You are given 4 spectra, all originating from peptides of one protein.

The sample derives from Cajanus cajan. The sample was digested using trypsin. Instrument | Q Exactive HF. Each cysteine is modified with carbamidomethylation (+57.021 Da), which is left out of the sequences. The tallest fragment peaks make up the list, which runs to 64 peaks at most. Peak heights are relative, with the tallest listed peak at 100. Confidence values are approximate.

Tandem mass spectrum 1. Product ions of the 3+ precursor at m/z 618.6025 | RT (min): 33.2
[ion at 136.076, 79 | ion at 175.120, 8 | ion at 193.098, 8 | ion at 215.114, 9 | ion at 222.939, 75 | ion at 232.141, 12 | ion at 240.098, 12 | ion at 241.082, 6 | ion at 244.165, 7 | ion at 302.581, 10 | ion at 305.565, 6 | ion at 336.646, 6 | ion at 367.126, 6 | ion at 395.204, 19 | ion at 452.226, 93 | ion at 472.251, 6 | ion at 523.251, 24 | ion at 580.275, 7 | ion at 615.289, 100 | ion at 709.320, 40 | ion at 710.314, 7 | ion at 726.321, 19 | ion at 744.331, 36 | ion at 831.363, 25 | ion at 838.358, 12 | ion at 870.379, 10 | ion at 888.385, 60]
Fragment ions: 175.120 y1, 232.141 y2, 395.204 y3, 452.226 y4, 615.289 y5, 744.331 y6, 831.363 y7, 888.385 y8, 523.251 b5, 580.275 b6, 709.320 b7, 838.358 b8, 215.114 y2-NH3, 726.321 y6-H2O, 870.379 y8-H2O, 136.076 immonium Y
Best candidate: KSSGYGEEQGSEYGYGR
ID confidence: 0.99

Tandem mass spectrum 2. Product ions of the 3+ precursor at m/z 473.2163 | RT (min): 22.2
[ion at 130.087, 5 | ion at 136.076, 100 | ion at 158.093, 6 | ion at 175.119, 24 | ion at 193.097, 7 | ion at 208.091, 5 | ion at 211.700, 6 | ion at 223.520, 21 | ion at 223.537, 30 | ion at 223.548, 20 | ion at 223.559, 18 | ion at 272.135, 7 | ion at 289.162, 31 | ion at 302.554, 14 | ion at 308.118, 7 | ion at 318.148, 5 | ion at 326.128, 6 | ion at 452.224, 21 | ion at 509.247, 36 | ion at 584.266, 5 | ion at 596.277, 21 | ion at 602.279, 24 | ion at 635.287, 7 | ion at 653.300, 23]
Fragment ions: 175.119 y1, 289.162 y3, 452.224 y4, 509.247 y5, 596.277 y6, 653.300 y7, 602.279 b5, 158.093 y1-NH3, 272.135 y3-NH3, 635.287 y7-H2O, 318.148 y7-H2O++, 584.266 b5-H2O, 136.076 immonium Y
Best candidate: KQESEYGSGYGGR
ID confidence: 0.99

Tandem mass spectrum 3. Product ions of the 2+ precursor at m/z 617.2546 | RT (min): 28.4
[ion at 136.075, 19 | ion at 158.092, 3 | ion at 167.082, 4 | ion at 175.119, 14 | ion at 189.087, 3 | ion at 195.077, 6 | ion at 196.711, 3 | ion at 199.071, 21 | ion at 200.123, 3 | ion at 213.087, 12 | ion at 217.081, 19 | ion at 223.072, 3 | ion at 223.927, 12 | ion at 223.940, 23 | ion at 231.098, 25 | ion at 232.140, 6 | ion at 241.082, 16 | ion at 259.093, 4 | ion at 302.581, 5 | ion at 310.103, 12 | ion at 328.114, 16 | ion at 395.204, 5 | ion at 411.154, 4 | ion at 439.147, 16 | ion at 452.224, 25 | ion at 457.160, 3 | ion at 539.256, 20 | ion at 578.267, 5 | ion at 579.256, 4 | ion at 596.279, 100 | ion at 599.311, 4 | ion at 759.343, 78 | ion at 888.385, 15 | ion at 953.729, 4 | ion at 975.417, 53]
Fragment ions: 175.119 y1, 232.140 y2, 395.204 y3, 452.224 y4, 539.256 y5, 596.279 y6, 759.343 y7, 888.385 y8, 975.417 y9, 259.093 b2, 158.092 y1-NH3, 578.267 y6-H2O, 579.256 y6-NH3, 241.082 b2-H2O, 328.114 b3-H2O, 457.160 b4-H2O, 231.098 a2, 189.087 internal ES-CO, 199.071 internal ES-H2O, 217.081 internal ES, 136.075 immonium Y
Best candidate: EESEYGSGYGR
ID confidence: 0.99

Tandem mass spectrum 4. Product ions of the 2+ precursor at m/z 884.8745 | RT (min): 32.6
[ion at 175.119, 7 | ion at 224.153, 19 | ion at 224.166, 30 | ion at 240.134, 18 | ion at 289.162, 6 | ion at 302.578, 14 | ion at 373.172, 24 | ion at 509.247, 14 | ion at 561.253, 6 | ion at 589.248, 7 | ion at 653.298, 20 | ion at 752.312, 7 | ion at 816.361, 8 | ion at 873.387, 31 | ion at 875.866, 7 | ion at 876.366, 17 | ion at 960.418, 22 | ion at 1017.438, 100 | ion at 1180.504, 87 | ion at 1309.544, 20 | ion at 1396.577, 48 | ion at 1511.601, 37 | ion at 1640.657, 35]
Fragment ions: 175.119 y1, 289.162 y3, 509.247 y5, 653.298 y7, 816.361 y8, 873.387 y9, 960.418 y10, 1017.438 y11, 1180.504 y12, 1309.544 y13, 1396.577 y14, 1511.601 y15, 1640.657 y16, 373.172 b3, 589.248 b5, 752.312 b6, 240.134 b2-H2O, 561.253 a5, 875.866 precursor-H2O++, 876.366 precursor-NH3++
Best candidate: KEDSEYGSGYGSGYGGR
ID confidence: 0.99

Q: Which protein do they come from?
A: Uncharacterized protein At5g39570 family (KK1_037321, A0A151RFI4).

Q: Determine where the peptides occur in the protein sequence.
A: KEDSEYGSGYGSGYGGR (110-126), EESEYGSGYGR (128-138), KQESEYGSGYGGR (139-151), KSSGYGEEQGSEYGYGR (239-255).

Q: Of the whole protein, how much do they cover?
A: 58 of 320 residues; coverage 18%.